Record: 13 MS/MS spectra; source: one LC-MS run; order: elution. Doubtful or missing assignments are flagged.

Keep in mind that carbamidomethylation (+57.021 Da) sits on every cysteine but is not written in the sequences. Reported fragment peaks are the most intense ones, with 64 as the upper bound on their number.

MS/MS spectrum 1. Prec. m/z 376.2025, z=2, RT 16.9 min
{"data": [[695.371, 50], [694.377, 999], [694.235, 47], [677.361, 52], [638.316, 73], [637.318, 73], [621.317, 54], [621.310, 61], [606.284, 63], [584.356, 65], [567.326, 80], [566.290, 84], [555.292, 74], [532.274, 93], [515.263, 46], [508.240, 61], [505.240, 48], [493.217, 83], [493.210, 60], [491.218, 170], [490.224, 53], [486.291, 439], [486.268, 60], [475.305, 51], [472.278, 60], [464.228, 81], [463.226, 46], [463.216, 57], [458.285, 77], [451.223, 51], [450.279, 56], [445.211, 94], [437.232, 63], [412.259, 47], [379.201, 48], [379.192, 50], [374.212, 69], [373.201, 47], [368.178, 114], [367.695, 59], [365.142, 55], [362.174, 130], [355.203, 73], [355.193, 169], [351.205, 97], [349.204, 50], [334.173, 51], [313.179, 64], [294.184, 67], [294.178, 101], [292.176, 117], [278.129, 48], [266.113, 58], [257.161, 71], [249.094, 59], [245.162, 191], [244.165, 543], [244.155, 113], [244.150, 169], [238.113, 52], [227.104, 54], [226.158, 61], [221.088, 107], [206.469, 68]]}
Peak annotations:
244.17  y2
486.29  y4
292.18  y5 2+
694.38  y6
266.11  b3
379.20  b4
508.24  b5
355.19  y3-H2O
362.17  b4-NH3
490.22  b5-H2O
491.22  b5-NH3
351.21  a4
227.10  int EP
Possible peptides:
  GQ[-17.0265]PLEPK	40%
  none of these	60%

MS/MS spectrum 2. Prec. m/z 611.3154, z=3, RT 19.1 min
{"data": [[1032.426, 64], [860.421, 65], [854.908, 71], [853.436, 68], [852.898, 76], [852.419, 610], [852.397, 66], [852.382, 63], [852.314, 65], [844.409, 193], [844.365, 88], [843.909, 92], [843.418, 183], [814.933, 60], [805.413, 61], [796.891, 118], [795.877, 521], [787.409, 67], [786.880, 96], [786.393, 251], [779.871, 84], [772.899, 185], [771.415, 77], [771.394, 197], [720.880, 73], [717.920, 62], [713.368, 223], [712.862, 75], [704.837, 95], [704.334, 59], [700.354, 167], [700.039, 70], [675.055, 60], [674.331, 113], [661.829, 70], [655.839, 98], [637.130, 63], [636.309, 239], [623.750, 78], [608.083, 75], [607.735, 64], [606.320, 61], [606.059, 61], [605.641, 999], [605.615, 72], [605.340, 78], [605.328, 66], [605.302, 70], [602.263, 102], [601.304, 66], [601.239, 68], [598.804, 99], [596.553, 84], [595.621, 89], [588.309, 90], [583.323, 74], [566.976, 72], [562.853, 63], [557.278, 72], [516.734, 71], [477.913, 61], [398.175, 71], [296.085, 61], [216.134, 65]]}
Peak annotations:
636.31  y5
674.33  y12 2+
795.88  y14 2+
852.42  y15 2+
700.35  b6
771.39  b7
655.84  b12 2+
712.86  b13 2+
786.39  b14 2+
843.42  b15 2+
786.88  y14-H2O 2+
843.91  y15-NH3 2+
704.33  b13-NH3 2+
605.30  p-H2O 3+
605.64  p-NH3 3+
704.84  b13-NH3 2+ iso1
Possible peptides:
  KLNESQAPK[+14.0157]ADNNFNK	50%
  KLNESQAPKAD[+14.0157]NNFNK	35%
  none of these	15%

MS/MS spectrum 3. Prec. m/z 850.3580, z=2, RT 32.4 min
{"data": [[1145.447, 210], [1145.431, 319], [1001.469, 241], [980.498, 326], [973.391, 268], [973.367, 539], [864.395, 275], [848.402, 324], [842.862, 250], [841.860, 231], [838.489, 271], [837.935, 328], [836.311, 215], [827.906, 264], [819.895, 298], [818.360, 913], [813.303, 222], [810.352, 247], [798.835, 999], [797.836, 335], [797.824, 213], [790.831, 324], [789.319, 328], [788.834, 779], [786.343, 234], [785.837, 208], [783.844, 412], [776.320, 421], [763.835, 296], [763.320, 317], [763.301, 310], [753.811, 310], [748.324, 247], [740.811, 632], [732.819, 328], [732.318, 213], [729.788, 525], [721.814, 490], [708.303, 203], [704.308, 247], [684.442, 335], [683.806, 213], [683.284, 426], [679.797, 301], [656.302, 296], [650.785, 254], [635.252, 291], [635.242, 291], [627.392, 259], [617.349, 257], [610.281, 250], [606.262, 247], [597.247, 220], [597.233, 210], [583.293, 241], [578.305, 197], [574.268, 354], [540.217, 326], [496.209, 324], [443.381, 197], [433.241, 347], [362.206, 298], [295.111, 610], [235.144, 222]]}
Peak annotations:
836.31  y8
973.37  y9
1145.45  y11
295.11  b2
656.30  b5
864.40  b7
1001.47  b8
683.28  b11 2+
797.84  b14 2+
788.83  b14-H2O 2+
818.36  p-CH4SO 2+
Possible peptides:
  MYFLTAHHCGM[+15.9949]GTAS	99%

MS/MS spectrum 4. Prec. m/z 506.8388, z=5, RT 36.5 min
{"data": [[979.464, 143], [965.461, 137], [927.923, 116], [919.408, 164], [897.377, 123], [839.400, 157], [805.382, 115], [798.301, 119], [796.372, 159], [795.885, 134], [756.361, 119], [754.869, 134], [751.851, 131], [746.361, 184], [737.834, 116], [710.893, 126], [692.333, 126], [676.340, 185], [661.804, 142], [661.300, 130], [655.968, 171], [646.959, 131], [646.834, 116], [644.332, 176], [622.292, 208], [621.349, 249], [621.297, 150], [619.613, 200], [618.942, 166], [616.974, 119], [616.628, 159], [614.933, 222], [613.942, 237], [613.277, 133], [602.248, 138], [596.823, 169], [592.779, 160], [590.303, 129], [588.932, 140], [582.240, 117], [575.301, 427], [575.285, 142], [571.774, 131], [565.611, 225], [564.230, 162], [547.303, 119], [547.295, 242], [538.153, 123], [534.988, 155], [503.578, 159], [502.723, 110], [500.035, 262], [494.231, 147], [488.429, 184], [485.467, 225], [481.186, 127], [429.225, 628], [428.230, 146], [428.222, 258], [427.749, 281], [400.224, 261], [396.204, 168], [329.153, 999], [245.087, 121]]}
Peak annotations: nothing assigned
Possible peptides: not identified

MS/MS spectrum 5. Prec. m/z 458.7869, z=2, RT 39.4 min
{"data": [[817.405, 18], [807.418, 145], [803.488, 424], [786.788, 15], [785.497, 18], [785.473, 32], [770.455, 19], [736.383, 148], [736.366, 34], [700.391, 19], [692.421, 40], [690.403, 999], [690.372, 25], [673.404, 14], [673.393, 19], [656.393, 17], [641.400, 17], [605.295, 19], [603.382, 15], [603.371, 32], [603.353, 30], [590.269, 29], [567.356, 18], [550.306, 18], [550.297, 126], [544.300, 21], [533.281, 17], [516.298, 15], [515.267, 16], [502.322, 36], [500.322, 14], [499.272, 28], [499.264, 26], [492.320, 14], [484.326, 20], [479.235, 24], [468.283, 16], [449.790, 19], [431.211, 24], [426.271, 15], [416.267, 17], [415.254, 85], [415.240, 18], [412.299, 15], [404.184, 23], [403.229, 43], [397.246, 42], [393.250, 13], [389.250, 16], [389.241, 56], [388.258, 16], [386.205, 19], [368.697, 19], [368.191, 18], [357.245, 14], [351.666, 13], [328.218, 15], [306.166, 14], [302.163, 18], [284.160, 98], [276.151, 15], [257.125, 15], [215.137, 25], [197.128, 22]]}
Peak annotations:
276.15  y2
389.24  y3
502.32  y4
603.37  y5
690.40  y6
803.49  y7
415.25  b4
770.46  b7
785.47  y7-H2O
397.25  b4-H2O
449.79  p-H2O 2+
197.13  int TL-H2O
215.14  int TL
Possible peptides:
  ILSTLLEK	98%

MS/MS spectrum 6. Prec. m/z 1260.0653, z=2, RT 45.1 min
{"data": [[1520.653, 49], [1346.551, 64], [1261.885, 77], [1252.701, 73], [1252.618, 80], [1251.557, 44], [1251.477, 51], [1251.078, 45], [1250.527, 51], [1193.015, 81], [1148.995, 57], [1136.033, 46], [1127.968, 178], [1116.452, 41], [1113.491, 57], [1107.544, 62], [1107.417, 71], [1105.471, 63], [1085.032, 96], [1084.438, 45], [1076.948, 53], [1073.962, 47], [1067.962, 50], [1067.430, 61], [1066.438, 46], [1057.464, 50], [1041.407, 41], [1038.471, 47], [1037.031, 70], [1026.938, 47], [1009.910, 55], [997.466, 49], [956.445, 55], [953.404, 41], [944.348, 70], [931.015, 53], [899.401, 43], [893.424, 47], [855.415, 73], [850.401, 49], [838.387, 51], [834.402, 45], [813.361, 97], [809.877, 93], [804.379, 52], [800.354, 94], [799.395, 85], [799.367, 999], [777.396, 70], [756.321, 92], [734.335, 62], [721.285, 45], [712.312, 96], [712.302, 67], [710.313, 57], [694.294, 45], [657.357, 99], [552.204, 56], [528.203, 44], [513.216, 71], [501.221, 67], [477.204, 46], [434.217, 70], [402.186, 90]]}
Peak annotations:
434.22  y4
712.31  y6
813.36  y7
834.40  b7
1520.65  b14
694.29  y6-H2O
1127.97  b20-NH3 2+
1251.56  p-NH3 2+
Possible peptides:
  VFKQYAN[-17.0265]DNGVDGEWTYDDATK	20%
  VFKQ[-17.0265]YANDNGVDGEWTYDDATK	10%
  VFKQYANDN[-17.0265]GVDGEWTYDDATK	5%
  none of these	65%

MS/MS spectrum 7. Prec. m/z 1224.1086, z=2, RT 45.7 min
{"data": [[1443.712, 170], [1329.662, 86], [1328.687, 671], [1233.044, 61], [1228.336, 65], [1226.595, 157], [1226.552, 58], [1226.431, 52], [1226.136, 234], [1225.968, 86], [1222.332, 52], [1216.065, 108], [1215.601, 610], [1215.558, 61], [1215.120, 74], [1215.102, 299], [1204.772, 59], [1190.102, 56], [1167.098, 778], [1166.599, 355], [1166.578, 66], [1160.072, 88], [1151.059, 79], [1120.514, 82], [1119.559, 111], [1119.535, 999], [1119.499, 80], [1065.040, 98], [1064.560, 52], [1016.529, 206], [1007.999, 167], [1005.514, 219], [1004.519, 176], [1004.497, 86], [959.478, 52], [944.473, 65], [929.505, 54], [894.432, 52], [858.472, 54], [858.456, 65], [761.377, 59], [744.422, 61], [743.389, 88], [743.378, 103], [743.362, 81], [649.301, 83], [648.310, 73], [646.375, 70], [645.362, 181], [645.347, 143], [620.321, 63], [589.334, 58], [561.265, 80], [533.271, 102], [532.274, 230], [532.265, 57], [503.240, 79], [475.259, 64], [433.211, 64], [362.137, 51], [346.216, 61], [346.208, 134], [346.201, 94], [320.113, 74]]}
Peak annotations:
346.21  y3
475.26  y4
532.27  y5
645.36  y6
744.42  y7
858.47  y8
929.51  y9
1016.53  y10
1328.69  y13
1443.71  y14
1008.00  y19 2+
1064.56  y20 2+
1166.60  y22 2+
433.21  b4
561.27  b5
648.31  b6
761.38  b7
1004.50  b9
1119.54  b10
1151.06  b22 2+
743.38  b7-H2O
533.27  a5
1215.10  p-H2O 2+
1215.60  p-NH3 2+
1167.10  y22 2+ iso1
Possible peptides:
  N[+0.9840]GFIQSLKDDPSQSANVLGEAQK	98%

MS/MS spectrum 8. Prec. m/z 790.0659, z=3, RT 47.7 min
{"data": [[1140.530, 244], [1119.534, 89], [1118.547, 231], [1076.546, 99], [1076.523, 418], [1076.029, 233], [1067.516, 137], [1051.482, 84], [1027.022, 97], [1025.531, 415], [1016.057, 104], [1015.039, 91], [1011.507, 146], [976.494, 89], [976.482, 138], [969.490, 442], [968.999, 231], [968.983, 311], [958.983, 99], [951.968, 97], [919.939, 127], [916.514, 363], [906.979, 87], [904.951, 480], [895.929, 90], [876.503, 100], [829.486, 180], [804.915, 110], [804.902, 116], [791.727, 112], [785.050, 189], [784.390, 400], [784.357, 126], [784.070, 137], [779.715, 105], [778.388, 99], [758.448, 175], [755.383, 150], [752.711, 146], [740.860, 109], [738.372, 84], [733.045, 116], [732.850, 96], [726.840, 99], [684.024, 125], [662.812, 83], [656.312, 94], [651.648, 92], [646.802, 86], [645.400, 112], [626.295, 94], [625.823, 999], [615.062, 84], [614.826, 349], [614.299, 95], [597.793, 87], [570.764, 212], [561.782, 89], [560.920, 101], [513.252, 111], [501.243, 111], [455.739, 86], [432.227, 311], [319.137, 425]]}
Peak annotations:
758.45  y7
829.49  y8
916.51  y9
614.83  y12 2+
740.86  y14 2+
804.90  y15 2+
904.95  y17 2+
968.98  y18 2+
1025.53  y19 2+
684.02  y19 3+
733.05  y20 3+
319.14  b3
432.23  b4
513.25  b9 2+
1140.53  b10
570.76  b10 2+
662.81  b12 2+
726.84  b13 2+
1011.51  b19 2+
1076.03  b20 2+
1118.55  y21-H2O 2+
1067.52  b20-NH3 2+
784.07  p-H2O 3+
784.39  p-NH3 3+
969.49  y18 2+ iso1
1076.52  b20 2+ iso1
Possible peptides:
  NGFIQSLKDDPSQSANLLAEAK + a sodium ion in place of a proton (+21.982 Da) (site open)	90%

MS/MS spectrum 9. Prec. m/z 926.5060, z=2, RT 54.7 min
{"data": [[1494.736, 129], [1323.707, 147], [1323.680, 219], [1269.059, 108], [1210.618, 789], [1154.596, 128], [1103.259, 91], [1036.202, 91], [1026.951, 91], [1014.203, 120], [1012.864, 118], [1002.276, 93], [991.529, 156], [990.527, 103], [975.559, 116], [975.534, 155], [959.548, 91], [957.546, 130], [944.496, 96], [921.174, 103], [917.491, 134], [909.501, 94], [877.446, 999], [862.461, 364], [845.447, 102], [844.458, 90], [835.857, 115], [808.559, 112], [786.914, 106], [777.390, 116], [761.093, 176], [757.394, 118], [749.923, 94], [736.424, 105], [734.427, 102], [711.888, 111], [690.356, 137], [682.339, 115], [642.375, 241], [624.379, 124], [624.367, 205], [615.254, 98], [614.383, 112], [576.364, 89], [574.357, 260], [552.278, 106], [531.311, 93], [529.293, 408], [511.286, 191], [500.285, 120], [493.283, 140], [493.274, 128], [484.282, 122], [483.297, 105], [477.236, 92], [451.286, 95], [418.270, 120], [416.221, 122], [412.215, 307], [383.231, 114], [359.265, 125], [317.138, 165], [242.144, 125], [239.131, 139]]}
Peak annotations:
359.27  y3
574.36  y5
877.45  y8
990.53  y9
1210.62  y11
1323.71  y12
711.89  y13 2+
529.29  b5
642.38  b6
862.46  b8
975.56  b9
412.22  b4-H2O
511.29  b5-H2O
624.37  b6-H2O
844.46  b8-H2O
845.45  b8-NH3
957.55  b9-H2O
917.49  p-H2O 2+
Possible peptides:
  LQSTVIGYLGMDNTVIK	40%
  none of these	60%

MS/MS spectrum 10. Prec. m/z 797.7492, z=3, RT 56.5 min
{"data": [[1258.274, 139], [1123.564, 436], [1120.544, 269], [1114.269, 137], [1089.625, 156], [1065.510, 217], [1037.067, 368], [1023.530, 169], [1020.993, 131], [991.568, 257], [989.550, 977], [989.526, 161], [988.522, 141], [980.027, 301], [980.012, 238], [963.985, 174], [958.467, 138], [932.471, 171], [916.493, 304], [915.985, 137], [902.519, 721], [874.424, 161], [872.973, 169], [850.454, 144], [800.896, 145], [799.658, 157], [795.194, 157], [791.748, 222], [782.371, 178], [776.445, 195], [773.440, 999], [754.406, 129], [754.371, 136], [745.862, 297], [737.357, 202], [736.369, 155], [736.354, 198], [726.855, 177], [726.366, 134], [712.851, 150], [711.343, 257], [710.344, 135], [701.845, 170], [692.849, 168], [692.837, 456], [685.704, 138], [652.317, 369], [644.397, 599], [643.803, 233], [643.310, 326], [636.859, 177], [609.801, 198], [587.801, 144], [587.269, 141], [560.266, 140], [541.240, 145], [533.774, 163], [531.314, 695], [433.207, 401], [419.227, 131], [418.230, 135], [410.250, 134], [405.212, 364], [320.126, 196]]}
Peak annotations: nothing assigned
Possible peptides: unassigned

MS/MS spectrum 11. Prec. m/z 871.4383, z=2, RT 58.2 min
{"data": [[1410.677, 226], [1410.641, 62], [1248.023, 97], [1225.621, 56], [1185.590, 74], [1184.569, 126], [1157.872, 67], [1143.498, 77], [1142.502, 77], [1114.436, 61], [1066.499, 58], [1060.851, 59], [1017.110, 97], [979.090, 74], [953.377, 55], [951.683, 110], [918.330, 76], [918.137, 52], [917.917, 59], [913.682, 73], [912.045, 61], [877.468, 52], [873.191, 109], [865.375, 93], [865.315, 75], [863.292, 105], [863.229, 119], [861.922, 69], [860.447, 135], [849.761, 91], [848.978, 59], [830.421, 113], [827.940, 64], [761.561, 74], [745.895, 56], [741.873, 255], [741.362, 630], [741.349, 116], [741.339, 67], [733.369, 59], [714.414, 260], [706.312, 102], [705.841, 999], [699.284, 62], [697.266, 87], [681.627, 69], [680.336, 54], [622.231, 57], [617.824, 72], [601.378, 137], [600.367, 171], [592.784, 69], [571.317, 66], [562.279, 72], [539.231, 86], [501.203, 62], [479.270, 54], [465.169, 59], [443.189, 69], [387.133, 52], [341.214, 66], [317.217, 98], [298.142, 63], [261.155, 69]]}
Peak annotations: nothing assigned
Possible peptides: unassigned

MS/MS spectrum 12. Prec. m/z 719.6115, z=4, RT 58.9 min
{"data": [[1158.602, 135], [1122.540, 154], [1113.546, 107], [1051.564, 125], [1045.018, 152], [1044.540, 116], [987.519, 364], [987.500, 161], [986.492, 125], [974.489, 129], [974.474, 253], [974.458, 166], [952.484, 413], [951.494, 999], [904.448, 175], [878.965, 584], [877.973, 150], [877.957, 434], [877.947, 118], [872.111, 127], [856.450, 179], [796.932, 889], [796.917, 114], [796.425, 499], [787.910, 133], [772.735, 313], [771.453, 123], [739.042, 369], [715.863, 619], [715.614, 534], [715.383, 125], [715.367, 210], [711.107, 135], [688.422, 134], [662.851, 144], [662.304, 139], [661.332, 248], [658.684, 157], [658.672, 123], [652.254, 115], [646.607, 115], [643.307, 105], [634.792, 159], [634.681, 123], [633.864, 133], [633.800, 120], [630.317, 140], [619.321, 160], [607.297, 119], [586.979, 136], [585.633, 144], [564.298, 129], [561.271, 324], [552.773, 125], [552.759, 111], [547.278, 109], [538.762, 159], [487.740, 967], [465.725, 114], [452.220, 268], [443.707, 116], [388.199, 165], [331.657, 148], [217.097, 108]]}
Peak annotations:
561.27  y4
662.30  y5
331.66  y5 2+
388.20  y6 2+
986.49  y8
796.43  y13 2+
877.96  y14 2+
585.63  y14 3+
951.49  y15 2+
739.04  y18 3+
872.11  y21 3+
661.33  b5
452.22  b7 2+
974.47  b8
487.74  b8 2+
787.91  y13-NH3 2+
643.31  b5-H2O
443.71  b7-NH3 2+
552.76  b9-NH3 2+
633.80  b10-H2O 2+
715.37  p-NH3 4+
715.61  p-NH3 4+ iso1
715.86  p-NH3 4+ iso2
796.93  y13 2+ iso1
Possible peptides:
  FNK[+14.0157]EQQNAFYEILHLPNLTEEQR	20%
  FNKE[+14.0157]QQNAFYEILHLPNLTEEQR	20%
  none of these	60%

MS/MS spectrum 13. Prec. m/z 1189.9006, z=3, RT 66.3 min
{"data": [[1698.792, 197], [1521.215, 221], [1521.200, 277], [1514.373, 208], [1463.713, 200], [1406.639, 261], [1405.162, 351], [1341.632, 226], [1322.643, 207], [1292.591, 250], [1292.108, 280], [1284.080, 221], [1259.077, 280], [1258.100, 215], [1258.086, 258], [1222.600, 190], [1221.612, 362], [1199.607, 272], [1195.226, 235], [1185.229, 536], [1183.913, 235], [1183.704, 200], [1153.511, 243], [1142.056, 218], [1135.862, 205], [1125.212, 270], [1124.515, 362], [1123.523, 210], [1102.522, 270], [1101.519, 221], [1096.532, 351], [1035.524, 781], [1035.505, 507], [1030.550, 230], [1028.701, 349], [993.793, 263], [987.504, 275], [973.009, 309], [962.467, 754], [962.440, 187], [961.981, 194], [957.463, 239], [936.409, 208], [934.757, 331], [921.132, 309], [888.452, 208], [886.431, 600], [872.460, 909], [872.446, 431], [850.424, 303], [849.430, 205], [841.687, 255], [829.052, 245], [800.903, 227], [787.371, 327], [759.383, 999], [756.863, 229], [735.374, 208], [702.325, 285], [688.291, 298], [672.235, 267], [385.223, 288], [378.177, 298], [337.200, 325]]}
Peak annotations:
759.38  y6
872.46  y7
1035.52  y8
1221.61  y9
1322.64  y10
735.37  y11 2+
849.43  y13 2+
962.47  y15 2+
1292.11  y21 2+
1341.63  y22 2+
688.29  b6
787.37  b7
886.43  b8
1199.61  b11
385.22  y3-NH3
1183.91  p-H2O 3+
Possible peptides:
  TPEVTCVVVDVSQDDPEVQ[+0.9840]FTWYINNEQVR	40%
  TPEVTCVVVDVSQDDPEVQFTWYINNEQVR via the M+1 peak	30%
  TPEVTCVVVDVSQ[+0.9840]DDPEVQFTWYINNEQVR	15%
  none of these	15%

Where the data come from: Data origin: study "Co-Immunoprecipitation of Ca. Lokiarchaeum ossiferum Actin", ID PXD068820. Taxonomy: Candidatus Lokiarchaeum ossiferum. The sample: material: formaldehyde-crosslinked cell lysate; treatment: anti-Lokiactin antibody pull-down; extract: immunoprecipitation, on-bead digest. The proteins underwent trypsin digestion. MS instrument: timsTOF HT.